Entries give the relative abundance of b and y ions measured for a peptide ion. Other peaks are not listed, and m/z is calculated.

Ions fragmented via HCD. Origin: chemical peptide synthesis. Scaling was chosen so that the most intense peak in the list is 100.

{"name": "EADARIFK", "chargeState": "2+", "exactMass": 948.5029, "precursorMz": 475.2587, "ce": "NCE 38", "peak_list": {"147.1128": [81.6, "y1"],"201.0870": [8.2, "b2"],"294.1812": [44.9, "y2"],"316.1139": [4.1, "b3"],"317.7054": [30.6, "y5++"],"375.2189": [6.1, "y6++"],"407.2653": [12.2, "y3"],"410.7374": [10.2, "y7++"],"543.2521": [53.1, "b5"],"563.3664": [16.3, "y4"],"634.4035": [100.0, "y5"],"656.3362": [12.2, "b6"],"749.4304": [89.8, "y6"],"803.4046": [18.4, "b7"],"820.4676": [26.5, "y7"]}}

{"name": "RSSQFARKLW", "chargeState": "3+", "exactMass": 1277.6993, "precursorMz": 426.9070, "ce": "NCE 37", "peak_list": {"205.0972": [25.0, "y1"],"230.1192": [1.0, "b4++"],"244.1404": [7.0, "b2"],"318.1812": [3.0, "y2"],"331.1725": [24.0, "b3"],"410.7451": [2.0, "y6++"],"417.2225": [34.0, "b7++"],"446.2762": [3.0, "y3"],"459.2310": [38.0, "b4"],"481.2700": [100.0, "b8++"],"537.8120": [12.0, "b9++"],"602.3773": [6.0, "y4"],"606.2994": [10.0, "b5"],"673.4144": [21.0, "y5"],"677.3365": [13.0, "b6"],"820.4828": [14.0, "y6"],"833.4377": [3.0, "b7"]}}

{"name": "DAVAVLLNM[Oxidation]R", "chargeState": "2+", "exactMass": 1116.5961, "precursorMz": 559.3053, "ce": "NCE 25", "peak_list": {"175.1190": [6.0, "y1"],"187.0713": [31.0, "b2"],"286.1397": [60.0, "b3"],"322.1544": [3.0, "y2"],"331.6863": [3.0, "y5++"],"357.1768": [68.0, "b4"],"381.2206": [6.0, "y6++"],"416.7391": [4.0, "y7++"],"436.1973": [35.0, "y3"],"456.2453": [34.0, "b5"],"466.2733": [11.0, "y8++"],"549.2814": [63.0, "y4"],"569.3293": [20.0, "b6"],"662.3654": [100.0, "y5"],"682.4134": [4.0, "b7"],"761.4338": [70.0, "y6"],"832.4709": [99.0, "y7"]}}

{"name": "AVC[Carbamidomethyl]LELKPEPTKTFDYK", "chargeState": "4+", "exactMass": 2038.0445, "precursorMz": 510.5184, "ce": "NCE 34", "peak_list": {"147.1128": [21.0, "y1"],"171.1128": [24.0, "b2"],"310.1761": [100.0, "y2"],"331.1435": [8.0, "b3"],"401.2107": [2.0, "y6++"],"409.2082": [1.0, "y10+++"],"425.2031": [7.0, "y3"],"500.2609": [16.0, "y8++"],"570.3101": [5.0, "y14+++"],"572.2715": [7.0, "y4"],"573.2701": [3.0, "b5"],"613.3086": [18.0, "y10++"],"623.6536": [15.0, "y15+++"],"656.6764": [1.0, "y16+++"],"673.3192": [18.0, "y5"],"677.3561": [12.0, "y11++"],"733.8981": [6.0, "y12++"],"734.3974": [5.0, "b13++"],"798.4194": [15.0, "y13++"],"801.4141": [9.0, "y6"],"854.9614": [8.0, "y14++"],"902.4618": [5.0, "y7"],"934.9767": [2.0, "y15++"],"999.5146": [18.0, "y8"],"1128.5571": [1.0, "y9"],"1225.6100": [22.0, "y10"]}}

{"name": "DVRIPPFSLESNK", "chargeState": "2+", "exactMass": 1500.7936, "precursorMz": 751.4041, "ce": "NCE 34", "peak_list": {"147.1128": [54.0, "y1"],"215.1026": [10.0, "b2"],"261.1557": [44.0, "y2"],"339.7003": [7.0, "b6++"],"348.1878": [64.0, "y3"],"371.2037": [52.0, "b3"],"413.2345": [5.0, "b7++"],"456.7505": [16.0, "b8++"],"477.2303": [19.0, "y4"],"484.2878": [43.0, "b4"],"509.7638": [6.0, "y9++"],"513.2925": [4.0, "b9++"],"577.8138": [5.0, "b10++"],"581.3406": [10.0, "b5"],"590.3144": [9.0, "y5"],"621.3299": [2.0, "b11++"],"644.3564": [6.0, "y11++"],"677.3464": [12.0, "y6"],"678.3513": [3.0, "b12++"],"693.8906": [100.0, "y12++"],"824.4149": [2.0, "y7"],"825.4617": [21.0, "b7"],"912.4938": [35.0, "b8"],"921.4677": [10.0, "y8"],"1018.5204": [36.0, "y9"],"1025.5779": [17.0, "b9"],"1131.6045": [4.0, "y10"],"1154.6205": [35.0, "b10"],"1241.6525": [13.0, "b11"],"1355.6954": [7.0, "b12"]}}

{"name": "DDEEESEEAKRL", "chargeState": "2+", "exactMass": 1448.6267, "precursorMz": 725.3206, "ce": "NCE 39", "peak_list": {"231.0612": [100.0, "b2"],"288.2030": [23.0, "y2"],"360.1038": [46.0, "b3"],"373.2138": [2.0, "y6++"],"416.2980": [15.0, "y3"],"416.7298": [5.0, "y7++"],"481.2511": [2.0, "y8++"],"487.3351": [38.0, "y4"],"489.1464": [10.0, "b4"],"545.7724": [2.0, "y9++"],"610.2937": [2.0, "y10++"],"616.3777": [41.0, "y5"],"618.1890": [2.0, "b5"],"745.4203": [30.0, "y6"],"832.4523": [89.0, "y7"],"961.4949": [64.0, "y8"],"1090.5375": [34.0, "y9"],"1219.5801": [8.0, "y10"]}}

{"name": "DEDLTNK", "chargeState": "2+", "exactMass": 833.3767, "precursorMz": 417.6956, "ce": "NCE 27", "peak_list": {"147.1128": [19.0, "y1"],"245.0768": [40.0, "b2"],"261.1557": [25.0, "y2"],"360.1038": [18.0, "b3"],"362.2034": [34.0, "y3"],"475.2875": [26.0, "y4"],"590.3144": [100.0, "y5"],"719.3570": [4.0, "y6"]}}

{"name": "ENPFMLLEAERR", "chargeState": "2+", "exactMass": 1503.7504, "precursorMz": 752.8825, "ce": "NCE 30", "peak_list": {"175.1190": [40.0, "y1"],"244.0928": [10.0, "b2"],"331.2201": [40.0, "y2"],"531.2997": [20.0, "y4"],"631.3397": [100.0, "y10++"],"688.3612": [80.0, "y11++"],"732.3385": [10.0, "b6"],"773.4265": [10.0, "y6"],"1330.6460": [10.0, "b11"]}}

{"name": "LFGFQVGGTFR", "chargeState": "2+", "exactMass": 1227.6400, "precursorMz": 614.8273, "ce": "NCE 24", "peak_list": {"175.1190": [4.0, "y1"],"261.1598": [56.0, "b2"],"318.1812": [30.0, "b3"],"322.1874": [4.0, "y2"],"382.7061": [4.0, "y7++"],"423.2350": [3.0, "y3"],"456.2403": [6.0, "y8++"],"465.2496": [9.0, "b4"],"480.2565": [10.0, "y4"],"484.7511": [5.0, "y9++"],"537.2780": [89.0, "y5"],"558.2853": [38.0, "y10++"],"593.3082": [12.0, "b5"],"636.3464": [54.0, "y6"],"692.3766": [13.0, "b6"],"749.3981": [2.0, "b7"],"764.4050": [51.0, "y7"],"911.4734": [13.0, "y8"],"968.4948": [100.0, "y9"],"1115.5632": [7.0, "y10"]}}

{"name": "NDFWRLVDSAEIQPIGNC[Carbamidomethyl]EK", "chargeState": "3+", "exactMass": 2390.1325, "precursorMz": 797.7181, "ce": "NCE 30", "peak_list": {"147.1128": [8.0, "y1"],"230.0771": [8.0, "b2"],"377.1456": [3.0, "b3"],"409.1973": [16.0, "y7++"],"436.1860": [3.0, "y3"],"523.7563": [2.0, "b8++"],"567.2723": [8.0, "b9++"],"594.2899": [3.0, "y10++"],"607.2504": [24.0, "y5"],"667.3122": [12.0, "b11++"],"720.3345": [8.0, "y6"],"780.3721": [4.0, "y14++"],"817.3873": [100.0, "y7"],"931.4785": [9.0, "b7"],"945.4459": [10.0, "y8"],"1046.5054": [13.0, "b8"],"1058.5299": [7.0, "y9"],"1133.5375": [3.0, "b9"],"1204.5746": [10.0, "b10"],"1333.6172": [38.0, "b11"],"1446.7012": [11.0, "b12"],"1574.7598": [4.0, "b13"]}}

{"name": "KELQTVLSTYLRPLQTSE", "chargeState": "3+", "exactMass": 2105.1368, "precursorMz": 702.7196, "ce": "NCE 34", "peak_list": {"148.0604": [100.0, "y1"],"235.0925": [97.0, "y2"],"258.1448": [7.0, "b2"],"300.6712": [4.0, "b5++"],"336.1401": [18.0, "y3"],"350.2054": [5.0, "b6++"],"371.2289": [15.0, "b3"],"406.7475": [5.0, "b7++"],"450.2635": [3.0, "b8++"],"464.1987": [4.0, "y4"],"499.2875": [8.0, "b4"],"582.3190": [15.0, "b10++"],"600.3351": [22.0, "b5"],"674.3356": [14.0, "y6"],"699.4036": [44.0, "b6"],"716.9116": [45.0, "b12++"],"765.4379": [4.0, "b13++"],"812.4876": [21.0, "b7"],"821.9800": [19.0, "b14++"],"830.4366": [21.0, "y7"],"886.0093": [30.0, "b15++"],"899.5197": [7.0, "b8"],"936.5331": [9.0, "b16++"],"943.5208": [19.0, "y8"],"980.0491": [6.0, "b17++"],"1000.5673": [7.0, "b9"],"1106.5841": [8.0, "y9"],"1294.6637": [4.0, "y11"],"1432.8158": [3.0, "b12"]}}

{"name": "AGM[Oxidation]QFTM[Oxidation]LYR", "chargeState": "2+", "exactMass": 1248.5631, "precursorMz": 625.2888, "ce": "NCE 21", "peak_list": {"175.1190": [45.5, "y1"],"276.1013": [45.5, "b3"],"338.1823": [45.5, "y2"],"404.1598": [36.4, "b4"],"451.2664": [27.3, "y3"],"551.2283": [45.5, "b5"],"561.2595": [100.0, "y8++"],"589.7703": [36.4, "y9++"],"598.3018": [27.3, "y4"],"652.2759": [9.1, "b6"],"699.3494": [100.0, "y5"],"799.3113": [9.1, "b7"],"846.4178": [81.8, "y6"],"912.3954": [18.2, "b8"],"974.4764": [100.0, "y7"],"1075.4587": [27.3, "b9"]}}

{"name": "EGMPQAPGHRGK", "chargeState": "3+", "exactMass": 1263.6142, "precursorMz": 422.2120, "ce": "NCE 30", "peak_list": {"187.0713": [12.0, "b2"],"204.1343": [1.0, "y2"],"249.1508": [3.0, "y4++"],"277.6615": [1.0, "y5++"],"326.1879": [34.0, "y6++"],"360.2354": [2.0, "y3"],"361.7065": [18.0, "y7++"],"425.7357": [9.0, "y8++"],"474.2621": [100.0, "y9++"],"497.2943": [3.0, "y4"],"539.7823": [3.0, "y10++"],"554.3157": [11.0, "y5"],"568.2931": [2.0, "y11++"],"651.3685": [78.0, "y6"],"722.4056": [44.0, "y7"],"850.4642": [8.0, "y8"],"947.5170": [2.0, "y9"]}}